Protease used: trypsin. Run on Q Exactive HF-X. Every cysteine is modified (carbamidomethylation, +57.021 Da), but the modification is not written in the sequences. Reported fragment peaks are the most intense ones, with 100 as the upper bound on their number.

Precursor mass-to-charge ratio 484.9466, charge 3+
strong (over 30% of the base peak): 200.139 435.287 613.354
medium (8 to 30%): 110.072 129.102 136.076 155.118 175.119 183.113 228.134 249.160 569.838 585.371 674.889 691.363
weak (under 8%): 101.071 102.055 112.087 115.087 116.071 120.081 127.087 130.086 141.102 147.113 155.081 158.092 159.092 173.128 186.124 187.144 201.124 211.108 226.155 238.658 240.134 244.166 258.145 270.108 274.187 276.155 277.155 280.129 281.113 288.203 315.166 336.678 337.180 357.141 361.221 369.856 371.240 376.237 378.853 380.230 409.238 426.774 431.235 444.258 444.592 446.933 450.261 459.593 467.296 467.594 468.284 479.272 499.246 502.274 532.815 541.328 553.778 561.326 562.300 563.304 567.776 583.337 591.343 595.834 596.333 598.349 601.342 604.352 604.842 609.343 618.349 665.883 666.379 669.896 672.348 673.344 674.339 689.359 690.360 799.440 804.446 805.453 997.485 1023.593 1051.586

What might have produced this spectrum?
#1 NLSGPDKRPVTLR (0.99)

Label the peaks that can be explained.
  613.354 y11^2+
  435.287 y7^2+
  200.139 a2
  569.838 y10^2+
  175.119 y1
  183.113 int. LS-18
  228.134 b2
  585.371 y5
  604.842 y11-17^2+
  541.328 y9^2+
  669.896 y12^2+
  173.128 int. LS-28
  409.238 y11^3+
  211.108 b2-17
  127.087 int. GP-28
  604.352 y11-18^2+
  446.933 y12^3+
  380.230 y10^3+
  561.326 y10-17^2+
  201.124 int. LS
  371.240 y6^2+
  158.092 y1-17
  479.272 prec-17^3+
  155.081 int. GP
  426.774 y7-17^2+
  240.134 int. LSG-18
  532.815 y9-17^2+
  288.203 y2
  357.141 int. SGPD
  186.124 y3-18^2+
  112.087 imm R-17
  258.145 int. LSG
  315.166 b3
  270.108 int. GPD